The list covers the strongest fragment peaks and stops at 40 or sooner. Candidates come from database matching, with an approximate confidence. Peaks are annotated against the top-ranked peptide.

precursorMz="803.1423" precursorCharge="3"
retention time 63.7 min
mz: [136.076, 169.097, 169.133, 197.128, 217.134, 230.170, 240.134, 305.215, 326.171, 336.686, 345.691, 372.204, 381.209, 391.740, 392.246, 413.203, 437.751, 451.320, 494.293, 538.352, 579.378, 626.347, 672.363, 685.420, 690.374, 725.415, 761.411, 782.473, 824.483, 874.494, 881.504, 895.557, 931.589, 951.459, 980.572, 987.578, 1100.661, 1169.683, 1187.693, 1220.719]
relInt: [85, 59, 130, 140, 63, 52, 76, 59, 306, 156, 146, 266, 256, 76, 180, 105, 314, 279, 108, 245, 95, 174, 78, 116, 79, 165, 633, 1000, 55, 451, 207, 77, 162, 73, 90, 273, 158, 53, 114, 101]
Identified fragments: 451.320: y1 +K(tmtpro); 538.352: y2 +S; 685.420: y3 +F; 782.473: y4 +P; 391.740: y4++; 895.557: y5 +I; 1220.719: y8 +PVE; 392.246: b1 +(tmtpro)-S; 690.374: b4 +PNS; 761.411: b5 +A; 874.494: b6 +I; 987.578: b7 +L; 1100.661: b8 +L; 1187.693: b9 +S; 672.363: b4-H2O; 1169.683: b9-H2O; 169.133: internal PV-CO; 197.128: internal PV; 326.171: internal PVE; 413.203: internal SPVE; 305.215: cleaved tag
Best match: (tmtpro)-SPNSAILLSPVEIPFSK(tmtpro)
Match probability: 99%
Could also be: n/a
Modifications: a TMTpro tag on the N-terminus and a TMTpro tag on K17; Elemental formula: C99[13C]14H185N21[15N]4O31; Explained intensity: 64%; Protein match: Syntabulin (Sybu, Q8BHS8); Residues: 549-565; Species: Mus musculus
Another precursor seems to contribute: (tmtpro)-SYAVVGVPPDVM(ox)GIGPAYAIPAALQK(tmtpro)/4 at m/z 802.95, with 579.378: y2; 626.347: b3; 725.415: b4; 824.483: b5; 881.504: b6; 931.589: y6; 980.572: b7

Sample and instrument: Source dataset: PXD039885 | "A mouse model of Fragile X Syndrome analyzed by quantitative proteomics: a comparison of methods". The specimen is from Mus musculus. Peptides were generated by digestion with trypsin. The instrument in this experiment was Orbitrap Eclipse; ions were fragmented by HCD.